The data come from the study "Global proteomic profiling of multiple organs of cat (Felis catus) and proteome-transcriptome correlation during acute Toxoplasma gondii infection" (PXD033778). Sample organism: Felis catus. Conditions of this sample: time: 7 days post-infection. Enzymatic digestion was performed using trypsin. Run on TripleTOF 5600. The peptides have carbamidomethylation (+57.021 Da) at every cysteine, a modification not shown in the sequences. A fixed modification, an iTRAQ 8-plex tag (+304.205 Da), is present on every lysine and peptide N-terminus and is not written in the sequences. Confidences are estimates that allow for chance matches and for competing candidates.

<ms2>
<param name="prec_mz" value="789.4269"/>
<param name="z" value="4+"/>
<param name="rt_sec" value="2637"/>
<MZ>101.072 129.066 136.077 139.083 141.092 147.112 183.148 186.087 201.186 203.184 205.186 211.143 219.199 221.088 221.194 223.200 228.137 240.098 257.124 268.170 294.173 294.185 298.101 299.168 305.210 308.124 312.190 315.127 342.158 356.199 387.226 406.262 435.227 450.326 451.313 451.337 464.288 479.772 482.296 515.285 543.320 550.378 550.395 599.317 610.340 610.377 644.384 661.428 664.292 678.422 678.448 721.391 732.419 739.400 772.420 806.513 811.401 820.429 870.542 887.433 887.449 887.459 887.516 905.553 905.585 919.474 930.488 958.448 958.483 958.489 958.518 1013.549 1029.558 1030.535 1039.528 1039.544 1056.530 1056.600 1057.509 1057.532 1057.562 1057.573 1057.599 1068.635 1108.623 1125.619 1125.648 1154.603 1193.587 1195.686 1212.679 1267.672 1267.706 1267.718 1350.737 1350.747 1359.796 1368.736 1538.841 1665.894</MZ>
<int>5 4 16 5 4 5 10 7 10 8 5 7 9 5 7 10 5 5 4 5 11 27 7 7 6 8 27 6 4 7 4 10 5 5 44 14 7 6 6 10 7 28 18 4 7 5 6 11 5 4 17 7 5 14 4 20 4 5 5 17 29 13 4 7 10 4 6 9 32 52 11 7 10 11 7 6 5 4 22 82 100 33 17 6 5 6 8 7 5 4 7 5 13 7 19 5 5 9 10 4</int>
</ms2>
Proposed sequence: THTQDAVPLTLGQEFSGYVQQVK, secure
Molecular formula: C127[13C]14H224N36[15N]2O43
Error: -4.3 ppm
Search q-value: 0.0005
Source protein: Fumarate hydratase, mitochondrial (FH, A0ABI7WHS5)
Protein's organism: Felis catus
Ion assignments:
  1057.562 b7
  958.489 b6
  451.313 y1
  887.449 b5
  550.378 y2
  312.190 internal-PLT
  806.513 y4
  1350.737 b10-H2O
  678.448 y3
  136.077 immonium Y
  1267.706 b9
  661.428 y3-NH3
  1029.558 a7
  905.585 y5
  406.262 b1
  1538.841 b12
  1368.736 b10
  308.124 internal-SGY
  1125.648 y7
  1154.603 b8
  543.320 b2
  1212.679 y8
  305.210 cleaved tag
  315.127 internal-QDA
  1068.635 y6
  1125.619 y18-H2O²⁺
  482.296 internal-PLTLG
  1039.544 b7-H2O
  930.488 a6
  1108.623 y7-NH3
  101.072 immonium Q
  732.419 b11-H2O²⁺
  435.227 b5-H2O²⁺
  772.420 b4
  1195.686 y8-NH3